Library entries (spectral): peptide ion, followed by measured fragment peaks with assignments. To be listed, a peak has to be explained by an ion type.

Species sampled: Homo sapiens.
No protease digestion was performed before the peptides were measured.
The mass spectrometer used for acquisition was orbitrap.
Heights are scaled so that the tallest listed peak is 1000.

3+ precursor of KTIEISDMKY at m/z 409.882
  (86.097 1000) L/I immonium
  (101.108 66) a1
  (102.056 244) E immonium
  (104.053 200) M immonium
  (136.076 214) Y immonium
  (182.082 70) y1
  (187.145 71) internal-TI-CO
  (197.129 52) internal-TI-H2O
  (203.067 62) internal-SD
  (212.140 70) b2-H2O
  (213.124 74) b2-NH3
  (215.140 50) internal-TI
  (230.151 45) b2
  (260.143 177) internal-MK
  (293.150 52) y2-NH3
  (310.177 329) y2
  (343.235 78) b3
  (344.182 67) internal-TIE
  (441.216 171) y3
  (454.269 120) b4-H2O
  (472.279 319) b4
  (556.247 108) y4
  (557.370 45) a5
  (585.360 77) b5
  (643.276 127) y5
  (1227.627 315) precursor
Chance of being right: 0.99